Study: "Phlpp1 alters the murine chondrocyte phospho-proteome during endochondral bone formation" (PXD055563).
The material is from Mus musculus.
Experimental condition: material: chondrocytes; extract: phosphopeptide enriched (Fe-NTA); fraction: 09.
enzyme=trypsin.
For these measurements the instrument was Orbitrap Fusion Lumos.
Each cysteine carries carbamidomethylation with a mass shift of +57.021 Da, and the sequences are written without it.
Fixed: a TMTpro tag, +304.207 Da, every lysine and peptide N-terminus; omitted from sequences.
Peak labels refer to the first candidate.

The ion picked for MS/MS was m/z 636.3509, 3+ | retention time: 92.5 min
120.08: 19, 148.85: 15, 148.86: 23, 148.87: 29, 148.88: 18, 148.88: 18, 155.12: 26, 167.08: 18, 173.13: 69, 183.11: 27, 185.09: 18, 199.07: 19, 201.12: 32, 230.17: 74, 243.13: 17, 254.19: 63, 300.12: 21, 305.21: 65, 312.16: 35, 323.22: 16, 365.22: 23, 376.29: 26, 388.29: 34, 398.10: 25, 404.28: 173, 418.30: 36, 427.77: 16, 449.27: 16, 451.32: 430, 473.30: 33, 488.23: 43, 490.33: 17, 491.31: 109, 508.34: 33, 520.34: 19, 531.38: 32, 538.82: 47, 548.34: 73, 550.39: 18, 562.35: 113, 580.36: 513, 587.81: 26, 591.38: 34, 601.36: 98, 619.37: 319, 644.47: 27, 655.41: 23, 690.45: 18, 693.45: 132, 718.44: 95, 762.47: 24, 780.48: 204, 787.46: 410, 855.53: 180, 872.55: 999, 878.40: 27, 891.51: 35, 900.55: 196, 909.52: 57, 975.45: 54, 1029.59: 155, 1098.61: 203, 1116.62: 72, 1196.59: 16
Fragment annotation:
mz,ion
451.32,y1+
580.36,y2+
693.45,y3+
780.48,y4+
909.52,y5+
404.28,b1+
491.31,b2+
619.37,b3+
718.44,b4+
562.35,y2-H2O+
762.47,y4-H2O+
891.51,y5-H2O+
473.30,b2-H2O+
601.36,b3-H2O+
787.46,b5-H3PO4+
900.55,b6-H3PO4+
1029.59,b7-H3PO4+
1116.62,b8-H3PO4+
1196.59,b8-H2O+
376.29,a1+
591.38,a3+
690.45,a4+
173.13,internal SL-CO
183.11,internal SL-H2O
201.12,internal SL
243.13,internal LE
305.21,intact tag
Sequence: VSQVS(+79.97)LESLEK [99%]
Monoisotopic mass: 1906.0310 Da; Precursor error: -0.0 ppm; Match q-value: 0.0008; Measured neutral mass: 1906.031 Da; Residues whose order the peaks leave open: S5-L6